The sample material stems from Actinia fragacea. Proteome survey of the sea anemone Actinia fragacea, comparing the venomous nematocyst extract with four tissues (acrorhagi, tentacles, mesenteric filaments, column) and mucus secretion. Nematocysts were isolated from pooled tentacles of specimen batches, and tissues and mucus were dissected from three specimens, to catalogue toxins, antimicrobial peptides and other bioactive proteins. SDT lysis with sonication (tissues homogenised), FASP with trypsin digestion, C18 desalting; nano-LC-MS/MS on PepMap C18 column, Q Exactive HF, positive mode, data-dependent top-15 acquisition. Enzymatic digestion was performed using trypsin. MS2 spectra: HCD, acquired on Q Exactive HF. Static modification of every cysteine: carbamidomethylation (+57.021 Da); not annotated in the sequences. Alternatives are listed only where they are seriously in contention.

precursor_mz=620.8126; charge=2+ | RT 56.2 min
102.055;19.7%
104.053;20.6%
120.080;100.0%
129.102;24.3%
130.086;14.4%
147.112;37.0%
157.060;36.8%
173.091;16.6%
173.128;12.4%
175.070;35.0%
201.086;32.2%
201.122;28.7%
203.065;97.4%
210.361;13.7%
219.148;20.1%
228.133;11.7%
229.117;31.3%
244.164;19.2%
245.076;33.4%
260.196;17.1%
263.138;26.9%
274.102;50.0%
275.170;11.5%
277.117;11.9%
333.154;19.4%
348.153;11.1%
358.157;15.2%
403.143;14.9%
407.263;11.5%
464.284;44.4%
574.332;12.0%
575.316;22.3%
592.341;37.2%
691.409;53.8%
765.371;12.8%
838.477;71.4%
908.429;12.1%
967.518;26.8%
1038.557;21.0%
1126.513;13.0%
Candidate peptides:
1) SDAEFVQGFLK (confidence 0.99)
Modified residues: none
Elemental formula: C57H85N13O18
Explained intensity: 71%
Bonds covered: 9 of 10
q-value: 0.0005
Precursor neutral mass: 1239.611 Da
Ion assignments:
ion	m/z
immonium E	102.055
immonium F	120.080
y1-H2O	129.102
y1-NH3	130.086
y1	147.112
AE-CO internal	173.091
a2	175.070
AE internal	201.086
b2	203.065
VQ internal	228.133
y2	260.196
b3	274.102
EF internal	277.117
QGF internal	333.154
AEF internal	348.153
b4	403.143
y3	407.263
y4	464.284
y5-NH3	575.316
y5	592.341
y6	691.409
y7	838.477
y8	967.518
y9	1038.557